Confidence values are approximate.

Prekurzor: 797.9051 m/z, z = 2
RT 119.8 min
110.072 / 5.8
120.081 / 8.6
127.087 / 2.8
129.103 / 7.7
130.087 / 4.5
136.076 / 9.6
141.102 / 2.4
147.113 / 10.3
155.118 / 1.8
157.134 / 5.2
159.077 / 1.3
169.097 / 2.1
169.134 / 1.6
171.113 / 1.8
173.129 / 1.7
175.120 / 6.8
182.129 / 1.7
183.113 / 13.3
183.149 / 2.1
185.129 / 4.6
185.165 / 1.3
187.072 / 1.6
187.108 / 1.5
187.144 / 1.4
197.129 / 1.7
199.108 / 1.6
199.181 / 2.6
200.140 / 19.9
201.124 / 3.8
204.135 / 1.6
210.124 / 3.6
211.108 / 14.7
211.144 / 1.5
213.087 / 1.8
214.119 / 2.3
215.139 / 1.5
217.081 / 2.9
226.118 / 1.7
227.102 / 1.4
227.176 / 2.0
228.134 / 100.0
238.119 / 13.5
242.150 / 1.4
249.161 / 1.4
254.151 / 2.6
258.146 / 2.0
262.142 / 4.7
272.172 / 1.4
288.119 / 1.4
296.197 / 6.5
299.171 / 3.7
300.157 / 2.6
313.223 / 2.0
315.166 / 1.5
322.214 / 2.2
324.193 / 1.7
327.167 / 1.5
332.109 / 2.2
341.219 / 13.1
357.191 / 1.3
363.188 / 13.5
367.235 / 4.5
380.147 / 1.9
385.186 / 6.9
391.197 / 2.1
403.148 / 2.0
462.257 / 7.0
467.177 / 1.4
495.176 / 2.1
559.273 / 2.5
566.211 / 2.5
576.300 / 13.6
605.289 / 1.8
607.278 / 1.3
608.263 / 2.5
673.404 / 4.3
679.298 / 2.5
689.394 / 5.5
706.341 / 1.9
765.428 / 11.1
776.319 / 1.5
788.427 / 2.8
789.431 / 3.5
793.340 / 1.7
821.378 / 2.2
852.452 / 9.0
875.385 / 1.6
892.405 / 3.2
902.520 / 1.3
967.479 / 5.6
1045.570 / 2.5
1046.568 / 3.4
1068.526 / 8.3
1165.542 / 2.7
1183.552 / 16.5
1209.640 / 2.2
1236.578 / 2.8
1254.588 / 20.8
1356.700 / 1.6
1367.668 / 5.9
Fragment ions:
m/z 129.103: y1-H2O
m/z 130.087: y1-NH3
m/z 136.076: Y immonium
m/z 147.113: y1
m/z 157.134: IA-CO internal
m/z 159.077: AD-CO internal
m/z 173.129: VT-CO internal
m/z 183.113: VT-H2O internal
m/z 185.129: IA internal
m/z 187.072: AD internal
m/z 200.140: a2
m/z 201.124: VT internal
m/z 210.124: b2-H2O
m/z 211.108: b2-NH3
m/z 214.119: NV internal
m/z 217.081: DT internal
m/z 228.134: b2
m/z 262.142: y2
m/z 288.119: ADT internal
m/z 299.171: NIA internal
m/z 300.157: IAD internal
m/z 313.223: a3
m/z 315.166: NVT internal
m/z 324.193: b3-NH3
m/z 332.109: DTD internal
m/z 341.219: b3
m/z 363.188: y3
m/z 380.147: TDY internal
m/z 391.197: YLN internal
m/z 403.148: ADTD internal
m/z 462.257: y4
m/z 495.176: DTDY internal
m/z 559.273: y5-NH3
m/z 576.300: y5
m/z 852.452: y7
m/z 967.479: y8
m/z 1068.526: y9
m/z 1165.542: y10-H2O
m/z 1183.552: y10
m/z 1236.578: y11-H2O
m/z 1254.588: y11
m/z 1367.668: y12
Sequence: LNIADTDYLNVTDK
Probability: 0.99
Formula: C69H111N17O26
Calculated mass: 1593.7886 Da
Precursor mass error: +4.4 ppm
Matched intensity: 68%
Protein match: Mitochondrial prohibitin complex protein 2 (phb-2, P50093)
Protein positions: 279-292
Species: Caenorhabditis elegans

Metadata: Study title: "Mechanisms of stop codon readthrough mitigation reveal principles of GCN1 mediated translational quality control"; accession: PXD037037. The study's record names Caenorhabditis elegans and Homo sapiens. Protein digestion was performed with trypsin. Note that the data were acquired on Q Exactive HF with HCD fragmentation.